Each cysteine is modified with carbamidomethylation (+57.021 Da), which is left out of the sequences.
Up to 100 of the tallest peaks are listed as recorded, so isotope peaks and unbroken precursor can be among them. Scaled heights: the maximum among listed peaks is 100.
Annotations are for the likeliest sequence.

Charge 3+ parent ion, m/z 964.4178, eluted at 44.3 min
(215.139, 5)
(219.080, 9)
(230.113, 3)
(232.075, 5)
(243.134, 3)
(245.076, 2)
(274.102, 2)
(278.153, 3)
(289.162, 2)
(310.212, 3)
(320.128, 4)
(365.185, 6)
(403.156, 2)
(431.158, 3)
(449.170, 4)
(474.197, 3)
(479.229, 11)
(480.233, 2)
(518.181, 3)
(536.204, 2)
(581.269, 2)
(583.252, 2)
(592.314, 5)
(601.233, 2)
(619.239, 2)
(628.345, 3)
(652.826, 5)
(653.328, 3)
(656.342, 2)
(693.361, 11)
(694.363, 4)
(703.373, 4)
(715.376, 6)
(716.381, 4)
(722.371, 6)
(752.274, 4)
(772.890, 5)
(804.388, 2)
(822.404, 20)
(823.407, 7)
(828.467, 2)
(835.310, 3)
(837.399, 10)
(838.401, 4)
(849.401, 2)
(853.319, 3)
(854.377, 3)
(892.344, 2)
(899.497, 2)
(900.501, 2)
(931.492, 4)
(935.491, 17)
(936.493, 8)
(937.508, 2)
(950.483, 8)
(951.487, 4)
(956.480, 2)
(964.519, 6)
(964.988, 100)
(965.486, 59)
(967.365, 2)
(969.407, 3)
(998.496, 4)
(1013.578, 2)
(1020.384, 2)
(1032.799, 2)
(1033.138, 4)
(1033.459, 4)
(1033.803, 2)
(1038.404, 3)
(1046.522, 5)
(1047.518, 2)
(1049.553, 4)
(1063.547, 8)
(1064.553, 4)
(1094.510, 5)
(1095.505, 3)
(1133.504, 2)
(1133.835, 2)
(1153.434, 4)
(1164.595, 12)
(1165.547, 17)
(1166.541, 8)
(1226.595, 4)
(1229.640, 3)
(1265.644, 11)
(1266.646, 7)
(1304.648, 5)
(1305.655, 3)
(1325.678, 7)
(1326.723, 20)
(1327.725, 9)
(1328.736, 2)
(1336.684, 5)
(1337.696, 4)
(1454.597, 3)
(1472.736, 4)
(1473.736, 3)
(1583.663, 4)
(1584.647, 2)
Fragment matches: int TL (215.14), b2 (219.08), int TQ (230.11), int IE (243.13), int DE (245.08), int DTG (274.10), y2 (278.15), b3 (320.13), y3 (365.19), b4-H2O (431.16), b4 (449.17), y4 (479.23), y4 iso1 (480.23), b5 (536.20), y5 (592.31), b6-H2O (619.24), y6 (693.36), y6 iso1 (694.36), b7 (752.27), y7-H2O (804.39), y7 (822.40), y7 iso1 (823.41), b8-H2O (835.31), b8 (853.32), b9-H2O (892.34), y8 (935.49), y8 iso1 (936.49), b10 (967.37), b11-H2O (1020.38), b11 (1038.40), y9-NH3 (1046.52), y9-NH3 iso1 (1047.52), y9 (1063.55), y9 iso1 (1064.55), b12 (1153.43), y10 (1164.60), y11 (1265.64), y11 iso1 (1266.65), y12 (1336.68), y12 iso1 (1337.70)
Candidates:
1) M[Oxidation]ATESTDTGGADTGDEATTQIETLNSMK 0.99
Molecular formula: C113H187N31O53S2 | Monoisotopic mass: 2890.2332 Da | Error: -0.6 ppm | Matched intensity: 35% | Backbone bonds with an ion: 20 of 27 | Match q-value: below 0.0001 | Taxon: Frankia alni | Stretches of unproven order: M1-A2, T6-D7, T13-E16, M27-K28

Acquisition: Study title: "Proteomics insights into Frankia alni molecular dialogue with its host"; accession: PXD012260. Sample origin: Frankia alni ACN14a. The sample: strain: ACN14a. The protein sample was treated with trypsin for digestion. The experiment used Q Exactive as its mass spectrometer.